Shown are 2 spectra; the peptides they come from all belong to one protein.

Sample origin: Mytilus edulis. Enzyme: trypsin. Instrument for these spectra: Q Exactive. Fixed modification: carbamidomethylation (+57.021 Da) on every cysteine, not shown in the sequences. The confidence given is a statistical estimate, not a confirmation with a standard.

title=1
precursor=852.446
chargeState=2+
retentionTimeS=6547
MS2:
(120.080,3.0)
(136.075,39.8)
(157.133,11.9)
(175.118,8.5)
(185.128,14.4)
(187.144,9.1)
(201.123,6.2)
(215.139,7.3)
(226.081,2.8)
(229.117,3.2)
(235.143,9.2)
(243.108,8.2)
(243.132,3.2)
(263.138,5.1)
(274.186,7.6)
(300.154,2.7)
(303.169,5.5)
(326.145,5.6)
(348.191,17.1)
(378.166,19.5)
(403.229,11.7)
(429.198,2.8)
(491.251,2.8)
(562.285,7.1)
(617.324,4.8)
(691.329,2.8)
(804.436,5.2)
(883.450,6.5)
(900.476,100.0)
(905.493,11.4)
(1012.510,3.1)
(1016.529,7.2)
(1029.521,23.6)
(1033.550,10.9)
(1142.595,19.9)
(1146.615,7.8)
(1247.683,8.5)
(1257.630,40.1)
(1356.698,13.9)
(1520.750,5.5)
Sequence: AIYVDLEPSVVDEVR
Match confidence: very high, 99%
Not ruled out: none close
Interpreted peaks: imm Y (136.075), a2 (157.133), y1 (175.118), b2 (185.128), int. DL-CO (201.123), int. LE-CO (215.139), int. DL (229.117), int. YV-CO (235.143), int. LE (243.132), int. YV (263.138), y2 (274.186), b3 (348.191), int. YVD (378.166), y3 (403.229), int. IYVD (491.251), b5 (562.285), y5 (617.324), b8-H2O (883.450), y8 (900.476), y9 (1029.521), y10 (1142.595), y11 (1257.630), y12 (1356.698)

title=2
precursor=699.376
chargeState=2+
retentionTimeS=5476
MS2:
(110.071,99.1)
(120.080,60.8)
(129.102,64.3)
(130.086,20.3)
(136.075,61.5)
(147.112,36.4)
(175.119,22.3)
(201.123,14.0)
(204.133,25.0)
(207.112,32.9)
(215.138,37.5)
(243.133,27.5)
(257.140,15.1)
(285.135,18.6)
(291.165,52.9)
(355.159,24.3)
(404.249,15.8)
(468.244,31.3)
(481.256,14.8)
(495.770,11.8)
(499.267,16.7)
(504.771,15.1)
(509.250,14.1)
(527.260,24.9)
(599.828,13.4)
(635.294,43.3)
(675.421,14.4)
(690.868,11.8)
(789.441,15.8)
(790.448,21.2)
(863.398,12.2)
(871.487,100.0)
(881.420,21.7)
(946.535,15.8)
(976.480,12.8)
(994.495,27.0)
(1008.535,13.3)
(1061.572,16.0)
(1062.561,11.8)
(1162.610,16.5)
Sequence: ELFHPEQLISGK
Match confidence: very high, 99%
Not ruled out: none close
Interpreted peaks: imm H (110.071), imm F (120.080), y1-H2O (129.102), y1-NH3 (130.086), y1 (147.112), int. IS (201.123), y2 (204.133), a2 (215.138), b2 (243.133), int. FH-CO (257.140), int. FH (285.135), y3 (291.165), int. PEQ (355.159), y4 (404.249), int. PEQL (468.244), y9-H2O(2+) (495.770), a4 (499.267), y9(2+) (504.771), b4-H2O (509.250), b4 (527.260), b7-H2O (863.398), y8 (871.487), b7 (881.420), b8-H2O (976.480), b8 (994.495), y9 (1008.535)

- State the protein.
  TUBA (MEDL_33613, A0A8S3SH29).

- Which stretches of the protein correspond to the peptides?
  AIYVDLEPSVVDEVR (1068-1082), ELFHPEQLISGK (1088-1099).

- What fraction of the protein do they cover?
  Coverage = 27/1455 residues = 2%.